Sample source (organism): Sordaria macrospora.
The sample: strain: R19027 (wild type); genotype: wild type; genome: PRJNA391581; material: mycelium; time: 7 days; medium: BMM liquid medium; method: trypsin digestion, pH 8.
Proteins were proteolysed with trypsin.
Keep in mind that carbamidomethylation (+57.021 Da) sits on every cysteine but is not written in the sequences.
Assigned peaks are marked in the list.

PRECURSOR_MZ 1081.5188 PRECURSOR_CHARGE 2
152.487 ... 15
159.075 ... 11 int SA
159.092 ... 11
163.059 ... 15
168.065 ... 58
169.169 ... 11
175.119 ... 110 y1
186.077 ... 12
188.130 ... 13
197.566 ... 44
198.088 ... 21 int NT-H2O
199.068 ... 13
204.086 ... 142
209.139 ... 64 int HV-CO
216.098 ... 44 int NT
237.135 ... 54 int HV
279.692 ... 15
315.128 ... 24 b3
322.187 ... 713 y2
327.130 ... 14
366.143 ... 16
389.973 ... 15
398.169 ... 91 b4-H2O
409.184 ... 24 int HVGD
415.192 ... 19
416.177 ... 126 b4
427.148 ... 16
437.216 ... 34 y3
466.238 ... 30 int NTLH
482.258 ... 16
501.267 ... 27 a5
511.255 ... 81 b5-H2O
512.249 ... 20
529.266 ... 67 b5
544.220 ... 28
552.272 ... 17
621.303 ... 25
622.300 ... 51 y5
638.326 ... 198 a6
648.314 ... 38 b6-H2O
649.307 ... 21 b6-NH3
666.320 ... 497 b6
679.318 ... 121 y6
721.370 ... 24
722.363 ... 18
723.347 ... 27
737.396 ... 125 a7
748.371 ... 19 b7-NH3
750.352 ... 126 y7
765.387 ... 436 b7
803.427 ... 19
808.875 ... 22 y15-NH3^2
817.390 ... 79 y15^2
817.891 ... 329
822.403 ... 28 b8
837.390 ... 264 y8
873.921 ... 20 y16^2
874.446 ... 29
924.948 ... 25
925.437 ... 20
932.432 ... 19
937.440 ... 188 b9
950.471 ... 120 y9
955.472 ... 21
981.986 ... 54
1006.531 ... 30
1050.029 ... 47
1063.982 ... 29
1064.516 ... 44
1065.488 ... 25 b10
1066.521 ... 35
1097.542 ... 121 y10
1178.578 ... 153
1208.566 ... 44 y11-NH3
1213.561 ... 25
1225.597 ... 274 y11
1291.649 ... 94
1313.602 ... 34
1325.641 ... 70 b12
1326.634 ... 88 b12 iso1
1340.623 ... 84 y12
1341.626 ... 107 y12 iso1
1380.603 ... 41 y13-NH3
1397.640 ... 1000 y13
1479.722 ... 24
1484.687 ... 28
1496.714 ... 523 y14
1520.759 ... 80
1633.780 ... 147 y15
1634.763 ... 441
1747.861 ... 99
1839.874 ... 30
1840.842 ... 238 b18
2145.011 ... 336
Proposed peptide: AENTLHVGDQFLSAGANDFR - near certain, 99%
Mods: none; Chemical formula: C93H140N28O32; Mass error: +1.9 ppm; Explained intensity: 71%; Backbone bonds with an ion: 16 of 19; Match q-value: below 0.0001; Precursor neutral mass: 2161.023 Da; Stretches of unproven order: A1-N3, A16-N17